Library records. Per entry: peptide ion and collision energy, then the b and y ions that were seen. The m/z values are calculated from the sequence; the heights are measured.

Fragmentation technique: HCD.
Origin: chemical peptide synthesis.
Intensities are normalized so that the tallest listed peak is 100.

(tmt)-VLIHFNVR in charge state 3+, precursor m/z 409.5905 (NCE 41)
175.119 ... 26 <y1>
274.187 ... 7 <y2>
329.239 ... 100 <b1>
336.682 ... 6 <y5 2+>
346.736 ... 3 <b4 2+>
388.230 ... 15 <y3>
442.323 ... 92 <b2>
535.299 ... 40 <y4>
555.407 ... 25 <b3>
672.358 ... 10 <y5>
785.442 ... 2 <y6>

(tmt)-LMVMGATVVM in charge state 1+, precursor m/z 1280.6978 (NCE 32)
343.254 ... 32 <b1>
474.295 ... 67 <b2>
573.363 ... 84 <b3>
704.404 ... 50 <b4>
761.425 ... 47 <b5>
832.462 ... 66 <b6>
933.510 ... 100 <b7>
1032.578 ... 47 <b8>
1131.647 ... 47 <b9>

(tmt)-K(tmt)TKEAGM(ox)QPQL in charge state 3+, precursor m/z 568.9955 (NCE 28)
132.102 ... 1 <y1>
260.160 ... 2 <y2>
357.213 ... 26 <y3>
408.789 ... 1 <b3 2+>
473.310 ... 3 <b4 2+>
485.272 ... 1 <y4>
508.829 ... 5 <b5 2+>
537.340 ... 4 <b6 2+>
559.779 ... 2 <y10 2+>
610.857 ... 17 <b7 2+>
674.887 ... 100 <b8 2+>
787.442 ... 4 <b10 2+>

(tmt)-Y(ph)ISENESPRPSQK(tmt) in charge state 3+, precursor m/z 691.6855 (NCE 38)
344.713 ... 16 <y4 2+>
376.276 ... 18 <y1>
422.764 ... 1 <y5 2+>
471.290 ... 38 <y6 2+>
473.200 ... 28 <b1>
504.334 ... 9 <y2>
514.806 ... 100 <y7 2+>
579.327 ... 11 <y8 2+>
586.284 ... 15 <b2>
591.366 ... 10 <y3>
636.349 ... 38 <y9 2+>
673.316 ... 9 <b3>
688.419 ... 81 <y4>
693.319 ... 22 <b9 2+>
700.870 ... 7 <y10 2+>
744.386 ... 20 <y11 2+>
800.928 ... 19 <y12 2+>
802.359 ... 20 <b4>
849.390 ... 3 <b12 2+>
916.401 ... 15 <b5>
1028.605 ... 3 <y7>
1045.444 ... 23 <b6>
1132.476 ... 7 <b7>
1385.630 ... 1 <b9>
1487.765 ... 1 <y11>

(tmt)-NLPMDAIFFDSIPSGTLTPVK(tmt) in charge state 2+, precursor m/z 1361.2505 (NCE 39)
344.213 ... 80 <b1>
376.276 ... 50 <y1>
457.297 ... 70 <b2>
475.344 ... 3 <y2>
554.350 ... 4 <b3>
572.397 ... 100 <y3>
673.445 ... 22 <y4>
685.390 ... 7 <b4>
786.529 ... 5 <y5>
800.417 ... 54 <b5>
871.455 ... 28 <b6>
887.576 ... 3 <y6>
944.598 ... 4 <y7>
984.539 ... 19 <b7>
1031.630 ... 2 <y8>
1128.683 ... 33 <y9>
1131.607 ... 9 <b8>
1241.767 ... 2 <y10>
1278.675 ... 4 <b9>
1328.799 ... 4 <y11>
1393.702 ... 7 <b10>
1443.826 ... 2 <y12>
1480.734 ... 5 <b11>
1590.894 ... 1 <y13>
1593.818 ... 2 <b12>

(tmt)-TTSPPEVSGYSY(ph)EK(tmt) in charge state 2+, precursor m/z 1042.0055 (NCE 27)
331.218 ... 14 <b1>
376.276 ... 22 <y1>
432.266 ... 23 <b2>
505.318 ... 5 <y2>
519.298 ... 100 <b3>
616.350 ... 4 <b4>
734.334 ... 2 <y10 2+>
748.348 ... 3 <y3>
782.860 ... 38 <y11 2+>
826.376 ... 3 <y12 2+>
835.380 ... 9 <y4>
842.446 ... 16 <b6>
876.900 ... 2 <y13 2+>
941.514 ... 20 <b7>
998.443 ... 7 <y5>
1028.546 ... 10 <b8>
1055.465 ... 15 <y6>
1085.568 ... 3 <b9>
1142.497 ... 22 <y7>
1241.565 ... 12 <y8>
1335.663 ... 2 <b11>
1370.608 ... 2 <y9>
1467.661 ... 9 <y10>
1564.713 ... 45 <y11>
1651.745 ... 8 <y12>
1707.735 ... 5 <b13>
1752.793 ... 6 <y13>